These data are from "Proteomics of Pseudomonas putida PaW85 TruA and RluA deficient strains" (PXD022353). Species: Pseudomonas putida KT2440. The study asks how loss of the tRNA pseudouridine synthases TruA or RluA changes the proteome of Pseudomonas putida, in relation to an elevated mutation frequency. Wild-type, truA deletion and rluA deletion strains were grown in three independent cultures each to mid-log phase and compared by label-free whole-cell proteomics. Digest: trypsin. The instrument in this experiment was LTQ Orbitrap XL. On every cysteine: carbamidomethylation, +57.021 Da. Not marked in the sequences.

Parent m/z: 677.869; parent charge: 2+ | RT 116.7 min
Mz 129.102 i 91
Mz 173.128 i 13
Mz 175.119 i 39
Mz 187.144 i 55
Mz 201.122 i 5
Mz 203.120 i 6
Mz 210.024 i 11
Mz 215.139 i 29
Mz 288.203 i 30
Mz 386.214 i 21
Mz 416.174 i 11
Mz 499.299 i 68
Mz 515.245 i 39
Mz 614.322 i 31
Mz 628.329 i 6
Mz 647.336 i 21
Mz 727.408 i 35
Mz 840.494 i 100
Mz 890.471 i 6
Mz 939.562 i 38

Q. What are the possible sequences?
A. DGDKVLIDIPNR
Confidence: 0.99

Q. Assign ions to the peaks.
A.
175.119: y(1) +R
386.214: y(3) +PN
499.299: y(4) +I
614.322: y(5) +D
727.408: y(6) +I
840.494: y(7) +L
939.562: y(8) +V
416.174: b(4)
515.245: b(5) +V
628.329: b(6) +L

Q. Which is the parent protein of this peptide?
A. Dihydroxy-acid dehydratase (ilvD, Q88CQ2), residues 541 to 552.

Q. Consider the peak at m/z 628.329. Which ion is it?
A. Peak at m/z 628.329, assigned b(6): the first 6 residues (DGDKVL), charge 1+.